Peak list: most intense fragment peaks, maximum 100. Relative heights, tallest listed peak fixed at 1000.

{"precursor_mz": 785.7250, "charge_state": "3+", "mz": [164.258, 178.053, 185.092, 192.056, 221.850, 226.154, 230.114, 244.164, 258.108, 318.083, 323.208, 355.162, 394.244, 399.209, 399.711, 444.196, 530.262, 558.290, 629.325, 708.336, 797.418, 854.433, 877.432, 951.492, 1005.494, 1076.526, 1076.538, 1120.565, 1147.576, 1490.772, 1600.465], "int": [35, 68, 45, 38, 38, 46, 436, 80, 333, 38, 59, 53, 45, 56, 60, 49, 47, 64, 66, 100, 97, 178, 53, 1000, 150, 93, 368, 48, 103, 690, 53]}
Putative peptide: (cam)-AEPPKAPEQEQAAPGPAAGGEAPK
Reliability: outside chance
Precursor neutral mass: 2354.153 Da
Explained peaks: 226.15 (y2-H2O), 230.11 (a2), 244.16 (y2), 258.11 (b2), 323.21 (int PPK), 355.16 (b3), 394.24 (int PPKA), 399.21 (y9++), 558.29 (y6), 629.33 (y7), 797.42 (y9), 854.43 (y10), 877.43 (b8), 951.49 (y11), 1005.49 (b9), 1076.54 (y13-NH3)

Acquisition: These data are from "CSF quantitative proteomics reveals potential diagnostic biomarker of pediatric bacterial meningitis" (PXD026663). The sample is from Homo sapiens. Sample conditions: material: cerebrospinal fluid. Peptides were generated by digestion with trypsin. The data come from Q Exactive. Peaks come from MaxQuant's processed lists, in which most multiply charged fragments are given as 1+.